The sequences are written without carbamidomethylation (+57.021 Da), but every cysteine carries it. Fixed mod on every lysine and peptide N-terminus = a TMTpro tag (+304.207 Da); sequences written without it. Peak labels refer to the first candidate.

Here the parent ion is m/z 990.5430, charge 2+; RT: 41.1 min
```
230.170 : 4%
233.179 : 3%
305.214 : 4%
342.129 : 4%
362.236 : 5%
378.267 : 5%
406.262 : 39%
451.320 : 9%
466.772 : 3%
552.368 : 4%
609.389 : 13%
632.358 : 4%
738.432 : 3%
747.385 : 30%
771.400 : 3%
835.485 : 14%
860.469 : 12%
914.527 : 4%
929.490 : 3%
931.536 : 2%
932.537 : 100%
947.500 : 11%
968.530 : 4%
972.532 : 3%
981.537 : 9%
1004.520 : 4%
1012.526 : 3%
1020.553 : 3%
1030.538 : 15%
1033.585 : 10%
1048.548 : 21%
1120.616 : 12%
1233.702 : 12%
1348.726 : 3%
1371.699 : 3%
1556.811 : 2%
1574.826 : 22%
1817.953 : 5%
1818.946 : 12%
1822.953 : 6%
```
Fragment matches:
451.320 y1
552.368 y2
609.389 y3
738.432 y4
835.485 y5
932.537 y6
466.772 y6++
1033.585 y7
1120.616 y8
1233.702 y9
1348.726 y10
1574.826 y12
406.262 b1
632.358 b3
747.385 b4
860.469 b5
947.500 b6
1048.548 b7
1371.699 b10
914.527 y6-H2O
1556.811 y12-H2O
929.490 b6-H2O
1030.538 b7-H2O
378.267 a1
1020.553 a7
981.537 p-H2O++
342.129 int(PED)
305.214 cleaved tag
Ranking:
* TPEDISTPPEGTK [near certain]
Calculated monoisotopic mass: 1979.0708 Da
Explained intensity: 87%
Cleavages seen: 11 of 12
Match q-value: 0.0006
Protein match: Ankyrin-2 (Ank2, Q8C8R3)
Protein positions: 3739-3751
Organism: Mus musculus

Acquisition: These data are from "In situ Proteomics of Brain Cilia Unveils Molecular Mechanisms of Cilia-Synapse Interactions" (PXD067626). Sample origin: Mus musculus. Conditions of this sample: extract: streptavidin-enriched biotinylated proteins; fraction: fraction 3. Digestion protease: trypsin. Fragmentation technique: HCD.